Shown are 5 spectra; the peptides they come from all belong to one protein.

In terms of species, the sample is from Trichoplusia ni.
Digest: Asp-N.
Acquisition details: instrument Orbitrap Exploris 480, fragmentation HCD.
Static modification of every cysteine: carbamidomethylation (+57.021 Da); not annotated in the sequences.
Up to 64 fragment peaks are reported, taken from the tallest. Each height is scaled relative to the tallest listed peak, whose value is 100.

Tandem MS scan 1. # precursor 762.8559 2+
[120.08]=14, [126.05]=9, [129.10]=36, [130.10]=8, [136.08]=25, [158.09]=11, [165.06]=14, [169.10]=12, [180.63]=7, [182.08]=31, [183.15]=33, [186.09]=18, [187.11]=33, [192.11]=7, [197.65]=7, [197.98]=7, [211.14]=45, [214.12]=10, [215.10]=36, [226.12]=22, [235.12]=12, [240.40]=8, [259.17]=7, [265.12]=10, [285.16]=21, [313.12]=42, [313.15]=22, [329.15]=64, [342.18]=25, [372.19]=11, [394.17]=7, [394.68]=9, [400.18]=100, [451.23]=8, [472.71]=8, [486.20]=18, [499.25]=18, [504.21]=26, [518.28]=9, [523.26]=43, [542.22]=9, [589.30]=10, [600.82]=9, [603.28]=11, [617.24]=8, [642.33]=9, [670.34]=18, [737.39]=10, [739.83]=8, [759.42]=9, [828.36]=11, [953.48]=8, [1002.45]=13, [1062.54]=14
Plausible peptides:
1. DVNAVSGSGNTPLMY	very strong, 99%
Fragment matches:
[120.08]=14 = n/a, [126.05]=9 = n/a, [129.10]=36 = n/a, [130.10]=8 = n/a, [136.08]=25 = imm Y, [158.09]=11 = int NA-CO, [165.06]=14 = n/a, [169.10]=12 = n/a, [180.63]=7 = n/a, [182.08]=31 = y1, [183.15]=33 = int PL-CO, [186.09]=18 = int NA, [187.11]=33 = a2, [192.11]=7 = n/a, [197.65]=7 = n/a, [197.98]=7 = n/a, [211.14]=45 = int PL, [214.12]=10 = int VN, [215.10]=36 = b2, [226.12]=22 = n/a, [235.12]=12 = n/a, [240.40]=8 = n/a, [259.17]=7 = n/a, [265.12]=10 = n/a, [285.16]=21 = int VNA, [313.12]=42 = y2, [313.15]=22 = int NTP, [329.15]=64 = b3, [342.18]=25 = int PLM, [372.19]=11 = a4, [394.17]=7 = n/a, [394.68]=9 = n/a, [400.18]=100 = b4, [451.23]=8 = n/a, [472.71]=8 = n/a, [486.20]=18 = n/a, [499.25]=18 = b5, [504.21]=26 = n/a, [518.28]=9 = n/a, [523.26]=43 = y4, [542.22]=9 = n/a, [589.30]=10 = n/a, [600.82]=9 = n/a, [603.28]=11 = n/a, [617.24]=8 = n/a, [642.33]=9 = n/a, [670.34]=18 = n/a, [737.39]=10 = n/a, [739.83]=8 = n/a, [759.42]=9 = n/a, [828.36]=11 = n/a, [953.48]=8 = n/a, [1002.45]=13 = b11, [1062.54]=14 = n/a

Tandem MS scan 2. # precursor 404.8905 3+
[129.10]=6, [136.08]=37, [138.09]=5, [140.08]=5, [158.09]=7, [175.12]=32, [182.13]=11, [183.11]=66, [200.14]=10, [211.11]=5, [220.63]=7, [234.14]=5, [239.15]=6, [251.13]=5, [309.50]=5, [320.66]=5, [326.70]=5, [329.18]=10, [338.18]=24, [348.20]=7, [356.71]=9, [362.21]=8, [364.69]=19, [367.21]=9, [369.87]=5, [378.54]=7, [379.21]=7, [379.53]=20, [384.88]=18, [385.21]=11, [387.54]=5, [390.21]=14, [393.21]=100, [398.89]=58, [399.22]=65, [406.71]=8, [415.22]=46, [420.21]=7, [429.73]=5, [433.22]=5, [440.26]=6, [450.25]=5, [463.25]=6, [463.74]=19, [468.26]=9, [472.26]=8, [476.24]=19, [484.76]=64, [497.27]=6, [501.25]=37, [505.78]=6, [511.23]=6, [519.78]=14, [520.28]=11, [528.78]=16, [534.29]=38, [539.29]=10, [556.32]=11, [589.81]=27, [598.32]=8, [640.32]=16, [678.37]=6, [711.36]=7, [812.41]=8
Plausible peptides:
1. QVRTARYYR	very strong, 99%
Fragment matches:
[129.10]=6 = n/a, [136.08]=37 = imm Y, [138.09]=5 = n/a, [140.08]=5 = n/a, [158.09]=7 = y1-NH3, [175.12]=32 = y1, [182.13]=11 = n/a, [183.11]=66 = n/a, [200.14]=10 = a2, [211.11]=5 = b2-NH3, [220.63]=7 = n/a, [234.14]=5 = b4-H2O(2+), [239.15]=6 = n/a, [251.13]=5 = y3(2+), [309.50]=5 = n/a, [320.66]=5 = y4-NH3(2+), [326.70]=5 = n/a, [329.18]=10 = y4(2+), [338.18]=24 = y2, [348.20]=7 = b6-NH3(2+), [356.71]=9 = b6(2+), [362.21]=8 = y8(3+), [364.69]=19 = y5(2+), [367.21]=9 = b3-NH3, [369.87]=5 = n/a, [378.54]=7 = n/a, [379.21]=7 = n/a, [379.53]=20 = n/a, [384.88]=18 = n/a, [385.21]=11 = n/a, [387.54]=5 = n/a, [390.21]=14 = n/a, [393.21]=100 = n/a, [398.89]=58 = precursor-H2O(3+), [399.22]=65 = precursor-NH3(3+), [406.71]=8 = y6-NH3(2+), [415.22]=46 = y6(2+), [420.21]=7 = n/a, [429.73]=5 = b7-NH3(2+), [433.22]=5 = n/a, [440.26]=6 = n/a, [450.25]=5 = n/a, [463.25]=6 = n/a, [463.74]=19 = n/a, [468.26]=9 = b4-NH3, [472.26]=8 = n/a, [476.24]=19 = n/a, [484.76]=64 = y7-NH3(2+), [497.27]=6 = n/a, [501.25]=37 = y3, [505.78]=6 = n/a, [511.23]=6 = n/a, [519.78]=14 = b8(2+), [520.28]=11 = n/a, [528.78]=16 = n/a, [534.29]=38 = y8-NH3(2+), [539.29]=10 = b5-NH3, [556.32]=11 = b5, [589.81]=27 = n/a, [598.32]=8 = n/a, [640.32]=16 = y4-NH3, [678.37]=6 = n/a, [711.36]=7 = y5-NH3, [812.41]=8 = y6-NH3

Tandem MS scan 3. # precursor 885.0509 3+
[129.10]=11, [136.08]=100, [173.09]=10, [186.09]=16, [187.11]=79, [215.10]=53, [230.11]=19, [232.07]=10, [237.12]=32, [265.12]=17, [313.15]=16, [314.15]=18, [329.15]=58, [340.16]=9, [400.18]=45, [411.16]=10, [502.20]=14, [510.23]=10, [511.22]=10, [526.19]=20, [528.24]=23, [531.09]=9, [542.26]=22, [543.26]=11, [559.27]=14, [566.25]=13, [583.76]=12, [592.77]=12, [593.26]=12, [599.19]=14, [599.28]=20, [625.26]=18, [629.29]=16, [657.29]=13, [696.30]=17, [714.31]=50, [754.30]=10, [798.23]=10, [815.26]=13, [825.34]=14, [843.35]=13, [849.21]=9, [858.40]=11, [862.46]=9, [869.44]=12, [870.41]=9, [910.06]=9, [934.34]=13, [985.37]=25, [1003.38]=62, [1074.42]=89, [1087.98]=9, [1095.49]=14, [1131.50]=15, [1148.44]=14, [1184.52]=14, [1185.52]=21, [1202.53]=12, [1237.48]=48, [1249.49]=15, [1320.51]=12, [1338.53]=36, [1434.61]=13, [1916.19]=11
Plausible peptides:
1. DVNAQTQTGDTALTYACEN(+0.98)GHTDVA	very strong, 99%
Fragment matches:
[129.10]=11 = n/a, [136.08]=100 = imm Y, [173.09]=10 = int TA, [186.09]=16 = int NA, [187.11]=79 = a2, [215.10]=53 = b2, [230.11]=19 = int QT, [232.07]=10 = int AC, [237.12]=32 = int TY-CO, [265.12]=17 = int TY, [313.15]=16 = n/a, [314.15]=18 = int NAQ, [329.15]=58 = b3, [340.16]=9 = n/a, [400.18]=45 = b4, [411.16]=10 = int N(+0.98)GHT, [502.20]=14 = y9(2+), [510.23]=10 = b5-H2O, [511.22]=10 = b5-NH3, [526.19]=20 = n/a, [528.24]=23 = b5, [531.09]=9 = n/a, [542.26]=22 = y5, [543.26]=11 = n/a, [559.27]=14 = n/a, [566.25]=13 = n/a, [583.76]=12 = n/a, [592.77]=12 = n/a, [593.26]=12 = n/a, [599.19]=14 = n/a, [599.28]=20 = y6, [625.26]=18 = n/a, [629.29]=16 = b6, [657.29]=13 = n/a, [696.30]=17 = y7-H2O, [714.31]=50 = y7, [754.30]=10 = n/a, [798.23]=10 = n/a, [815.26]=13 = n/a, [825.34]=14 = y8-H2O, [843.35]=13 = y8, [849.21]=9 = n/a, [858.40]=11 = b8, [862.46]=9 = n/a, [869.44]=12 = n/a, [870.41]=9 = n/a, [910.06]=9 = n/a, [934.34]=13 = n/a, [985.37]=25 = y9-H2O, [1003.38]=62 = y9, [1074.42]=89 = y10, [1087.98]=9 = n/a, [1095.49]=14 = n/a, [1131.50]=15 = b11, [1148.44]=14 = n/a, [1184.52]=14 = b12-H2O, [1185.52]=21 = n/a, [1202.53]=12 = b12, [1237.48]=48 = y11, [1249.49]=15 = n/a, [1320.51]=12 = y12-H2O, [1338.53]=36 = y12, [1434.61]=13 = n/a, [1916.19]=11 = n/a

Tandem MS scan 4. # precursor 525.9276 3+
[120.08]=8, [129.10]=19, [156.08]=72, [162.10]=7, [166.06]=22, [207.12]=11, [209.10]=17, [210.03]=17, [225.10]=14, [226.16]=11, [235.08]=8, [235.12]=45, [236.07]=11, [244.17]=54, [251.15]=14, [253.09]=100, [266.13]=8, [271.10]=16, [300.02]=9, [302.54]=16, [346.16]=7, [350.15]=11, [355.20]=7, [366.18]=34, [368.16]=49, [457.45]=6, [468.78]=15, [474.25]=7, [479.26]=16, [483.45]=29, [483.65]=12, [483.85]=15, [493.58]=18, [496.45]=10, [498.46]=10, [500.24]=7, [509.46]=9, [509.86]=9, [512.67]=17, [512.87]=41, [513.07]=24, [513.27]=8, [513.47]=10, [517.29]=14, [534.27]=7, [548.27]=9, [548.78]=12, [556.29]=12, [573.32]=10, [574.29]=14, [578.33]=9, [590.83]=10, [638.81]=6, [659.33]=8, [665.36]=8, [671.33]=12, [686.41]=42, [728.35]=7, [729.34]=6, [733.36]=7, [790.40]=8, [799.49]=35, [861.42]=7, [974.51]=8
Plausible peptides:
1. PHAHLHHQHLPDH	very strong, 99%
Fragment matches:
[120.08]=8 = n/a, [129.10]=19 = n/a, [156.08]=72 = y1, [162.10]=7 = n/a, [166.06]=22 = n/a, [207.12]=11 = a2, [209.10]=17 = n/a, [210.03]=17 = n/a, [225.10]=14 = n/a, [226.16]=11 = n/a, [235.08]=8 = n/a, [235.12]=45 = b2, [236.07]=11 = n/a, [244.17]=54 = n/a, [251.15]=14 = n/a, [253.09]=100 = y2-H2O, [266.13]=8 = n/a, [271.10]=16 = y2, [300.02]=9 = n/a, [302.54]=16 = n/a, [346.16]=7 = int HAH, [350.15]=11 = y3-H2O, [355.20]=7 = n/a, [366.18]=34 = n/a, [368.16]=49 = y3, [457.45]=6 = n/a, [468.78]=15 = n/a, [474.25]=7 = n/a, [479.26]=16 = n/a, [483.45]=29 = n/a, [483.65]=12 = n/a, [483.85]=15 = n/a, [493.58]=18 = y12(3+), [496.45]=10 = n/a, [498.46]=10 = n/a, [500.24]=7 = n/a, [509.46]=9 = n/a, [509.86]=9 = n/a, [512.67]=17 = n/a, [512.87]=41 = n/a, [513.07]=24 = n/a, [513.27]=8 = n/a, [513.47]=10 = n/a, [517.29]=14 = n/a, [534.27]=7 = n/a, [548.27]=9 = b9(2+), [548.78]=12 = b9(2+) 13C, [556.29]=12 = n/a, [573.32]=10 = n/a, [574.29]=14 = n/a, [578.33]=9 = n/a, [590.83]=10 = n/a, [638.81]=6 = n/a, [659.33]=8 = n/a, [665.36]=8 = n/a, [671.33]=12 = y11(2+), [686.41]=42 = n/a, [728.35]=7 = y6-H2O, [729.34]=6 = y6-NH3, [733.36]=7 = n/a, [790.40]=8 = n/a, [799.49]=35 = n/a, [861.42]=7 = n/a, [974.51]=8 = n/a

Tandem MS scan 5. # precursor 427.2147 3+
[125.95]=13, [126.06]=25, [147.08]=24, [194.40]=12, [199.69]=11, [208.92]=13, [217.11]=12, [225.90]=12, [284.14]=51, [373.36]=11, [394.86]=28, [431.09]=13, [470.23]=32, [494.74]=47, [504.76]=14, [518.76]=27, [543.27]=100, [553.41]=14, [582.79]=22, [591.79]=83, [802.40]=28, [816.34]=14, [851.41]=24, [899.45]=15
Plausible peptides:
1. PPPHHRHHHQ	very strong, 99%
Fragment matches:
[125.95]=13 = n/a, [126.06]=25 = n/a, [147.08]=24 = y1, [194.40]=12 = n/a, [199.69]=11 = n/a, [208.92]=13 = n/a, [217.11]=12 = n/a, [225.90]=12 = n/a, [284.14]=51 = y2, [373.36]=11 = n/a, [394.86]=28 = y9(3+), [431.09]=13 = n/a, [470.23]=32 = n/a, [494.74]=47 = y7(2+), [504.76]=14 = n/a, [518.76]=27 = n/a, [543.27]=100 = y8(2+), [553.41]=14 = n/a, [582.79]=22 = n/a, [591.79]=83 = y9(2+), [802.40]=28 = int PHHRHH, [816.34]=14 = n/a, [851.41]=24 = y6, [899.45]=15 = n/a

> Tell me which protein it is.
Ankyrin repeat domain-containing protein 17 isoform X1 (LOC113496677, A0A7E5VUF2).